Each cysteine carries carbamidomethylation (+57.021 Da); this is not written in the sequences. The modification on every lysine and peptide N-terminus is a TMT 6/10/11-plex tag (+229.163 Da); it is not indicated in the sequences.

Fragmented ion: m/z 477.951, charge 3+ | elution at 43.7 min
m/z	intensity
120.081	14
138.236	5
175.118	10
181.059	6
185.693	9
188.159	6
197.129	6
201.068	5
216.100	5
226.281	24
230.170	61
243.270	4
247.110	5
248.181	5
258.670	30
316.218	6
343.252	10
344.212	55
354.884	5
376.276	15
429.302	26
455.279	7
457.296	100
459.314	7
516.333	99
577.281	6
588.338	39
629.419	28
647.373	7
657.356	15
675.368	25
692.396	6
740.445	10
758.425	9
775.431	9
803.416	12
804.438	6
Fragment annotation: 376.276 is y1, 459.314 is y2, 516.333 is y3, 258.670 is y3++, 629.419 is y4, 344.212 is b1, 457.296 is b2, 588.338 is b3, 675.368 is b4, 803.416 is b5, 740.445 is y5-NH3, 657.356 is b4-H2O, 316.218 is a1, 429.302 is a2, 647.373 is a4, 775.431 is a5, 230.170 is tag ion
Suggested sequence: NLMSQLGT[-18.0106]K - 0.90
Modified residues: dehydration on T8; Elemental formula: C57[13C]8H112N14[15N]2O17S; Theoretical neutral mass: 1430.8321 Da; Matched intensity: 78%; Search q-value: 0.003; Source protein: Syntaxin-12 (STX12, Q86Y82); Position in protein: 45-53; Neutral mass: 1430.831 Da

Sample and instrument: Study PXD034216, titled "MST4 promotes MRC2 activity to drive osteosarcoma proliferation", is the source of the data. The specimen is from Homo sapiens. Recorded for this sample: strain: SaOS-2; material: osteosarcoma cells; tmt mix: MST4 overexpression and empty vector control, three replicates each. Enzyme: trypsin. MS2 spectra: HCD, acquired on Orbitrap Fusion.